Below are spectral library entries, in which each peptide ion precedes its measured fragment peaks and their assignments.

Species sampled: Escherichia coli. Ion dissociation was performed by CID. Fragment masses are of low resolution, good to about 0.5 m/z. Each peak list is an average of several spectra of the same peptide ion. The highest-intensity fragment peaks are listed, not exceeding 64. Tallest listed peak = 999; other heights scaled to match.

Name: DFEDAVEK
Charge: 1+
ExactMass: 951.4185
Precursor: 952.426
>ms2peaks
837.30: I = 999 = y7
935.40: I = 799 = parent-17
578.30: I = 632 = b5
677.30: I = 535 = b6
446.30: I = 489 = y4
934.40: I = 355 = parent-18
561.20: I = 346 = y5
806.50: I = 340 = b7
838.40: I = 278 = y7 M+1
375.20: I = 163 = y3
659.30: I = 158 = b6-18
392.10: I = 156 = b3
936.60: I = 155
560.20: I = 153 = b5-18
707.30: I = 130
690.30: I = 129 = y6
507.20: I = 124 = b4
562.30: I = 119 = y5 M+1
678.30: I = 117 = b6 M+1
632.30: I = 117
579.20: I = 106 = b5 M+1
788.30: I = 95 = b7-18
512.20: I = 88
807.40: I = 82 = b7 M+1
689.30: I = 72
413.10: I = 67
463.20: I = 67
447.30: I = 66 = y4 M+1
631.30: I = 66
588.20: I = 64
418.20: I = 57
489.20: I = 57
649.30: I = 54
401.50: I = 53
397.20: I = 53
542.40: I = 52
550.20: I = 52
641.30: I = 51
533.20: I = 49
691.30: I = 48 = y6 M+1
628.20: I = 46
544.30: I = 43
888.50: I = 42
613.40: I = 41
618.20: I = 41
672.30: I = 41
401.20: I = 41
415.20: I = 40
517.30: I = 38
761.30: I = 38
402.10: I = 38
532.30: I = 37
491.20: I = 37
526.40: I = 36
369.20: I = 36
717.30: I = 36
660.30: I = 35 = b6-18 M+1
374.10: I = 35
778.50: I = 35
534.40: I = 34
351.20: I = 34
530.20: I = 31
886.70: I = 31
548.40: I = 31
Assignment confidence: 0.99